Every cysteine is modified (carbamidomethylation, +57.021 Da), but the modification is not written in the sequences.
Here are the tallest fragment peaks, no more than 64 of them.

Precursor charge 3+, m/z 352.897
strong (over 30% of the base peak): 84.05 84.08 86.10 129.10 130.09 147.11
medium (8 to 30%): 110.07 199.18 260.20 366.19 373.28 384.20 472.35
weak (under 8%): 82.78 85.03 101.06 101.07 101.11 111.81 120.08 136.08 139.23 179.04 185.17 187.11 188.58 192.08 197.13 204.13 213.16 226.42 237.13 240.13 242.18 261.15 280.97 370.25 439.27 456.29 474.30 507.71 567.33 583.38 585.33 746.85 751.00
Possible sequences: {"KQISQVILK": "99%"}
PTMs: none; Molecular formula: C48H89N13O13; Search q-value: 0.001; Precursor neutral mass: 1055.669 Da
Labelled peaks: imm(L/I) (86.10), y1-H2O (129.10), imm(K-NH3) (84.08), y1 (147.11), imm(Q-NH3) (84.05), y1-NH3 (130.09), y2 (260.20), y4 (472.35), y3 (373.28), internal-VI-CO (185.17), imm(Q) (101.07), y2-H2O (242.18), y5-NH3 (583.38), b3 (370.25), b5-H2O (567.33), b5 (585.33), b4-H2O (439.27), b2-NH3 (240.13), a1 (101.11), internal-VI (213.16)

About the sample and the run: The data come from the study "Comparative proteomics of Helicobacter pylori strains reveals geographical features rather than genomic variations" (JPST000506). Sample details: organism: Helicobacter pylori. Protease used: trypsin.